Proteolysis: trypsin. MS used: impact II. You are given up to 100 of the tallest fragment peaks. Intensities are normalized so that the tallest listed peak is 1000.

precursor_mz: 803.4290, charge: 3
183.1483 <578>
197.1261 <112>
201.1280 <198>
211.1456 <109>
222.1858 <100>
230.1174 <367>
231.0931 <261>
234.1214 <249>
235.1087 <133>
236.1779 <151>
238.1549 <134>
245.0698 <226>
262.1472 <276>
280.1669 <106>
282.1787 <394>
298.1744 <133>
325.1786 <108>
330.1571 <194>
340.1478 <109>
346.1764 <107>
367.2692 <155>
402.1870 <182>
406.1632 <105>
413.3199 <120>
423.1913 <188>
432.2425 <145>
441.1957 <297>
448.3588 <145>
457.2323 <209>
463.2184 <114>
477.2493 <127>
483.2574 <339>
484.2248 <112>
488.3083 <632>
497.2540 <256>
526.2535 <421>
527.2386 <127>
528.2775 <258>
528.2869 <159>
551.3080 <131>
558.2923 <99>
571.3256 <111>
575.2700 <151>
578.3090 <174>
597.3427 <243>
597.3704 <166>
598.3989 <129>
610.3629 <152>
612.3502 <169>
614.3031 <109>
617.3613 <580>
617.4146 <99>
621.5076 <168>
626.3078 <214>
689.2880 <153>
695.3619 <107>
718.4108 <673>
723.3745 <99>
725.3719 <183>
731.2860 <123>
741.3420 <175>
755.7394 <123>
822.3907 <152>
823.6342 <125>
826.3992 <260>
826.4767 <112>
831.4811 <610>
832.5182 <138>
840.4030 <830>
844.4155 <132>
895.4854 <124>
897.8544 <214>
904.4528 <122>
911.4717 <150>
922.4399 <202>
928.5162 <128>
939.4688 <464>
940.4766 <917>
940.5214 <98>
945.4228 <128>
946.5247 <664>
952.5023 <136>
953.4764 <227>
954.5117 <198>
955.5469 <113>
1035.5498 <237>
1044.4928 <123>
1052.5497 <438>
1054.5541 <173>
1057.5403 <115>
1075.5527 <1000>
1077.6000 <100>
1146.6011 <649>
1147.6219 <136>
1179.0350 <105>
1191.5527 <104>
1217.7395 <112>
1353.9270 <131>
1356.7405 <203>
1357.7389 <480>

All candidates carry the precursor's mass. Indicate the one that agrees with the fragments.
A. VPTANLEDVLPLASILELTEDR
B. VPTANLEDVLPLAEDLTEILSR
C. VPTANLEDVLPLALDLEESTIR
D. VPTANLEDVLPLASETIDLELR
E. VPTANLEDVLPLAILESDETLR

Best fit: B
How many b and y ions match? 10 for A, 15 for B, 10 for C, 10 for D and 10 for E.

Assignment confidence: 0.99
Ions assigned: 197.1261 b2 | 262.1472 y2 | 280.1669 b3-H2O | 282.1787 PLA internal | 298.1744 b3 | 483.2574 b5 | 488.3083 y4 | 617.3613 y5 | 626.3078 PTANLE internal | 718.4108 y6 | 725.3719 b7 | 822.3907 b8-H2O | 831.4811 y7 | 840.4030 b8 | 911.4717 a9 | 922.4399 b9-NH3 | 928.5162 y8-H2O | 939.4688 b9 | 946.5247 y8 | 954.5117 y17-H2O 2+ | 1035.5498 b10-NH3 | 1052.5497 b10 | 1057.5403 y9-H2O | 1075.5527 y9 | 1146.6011 y10 | 1356.7405 y12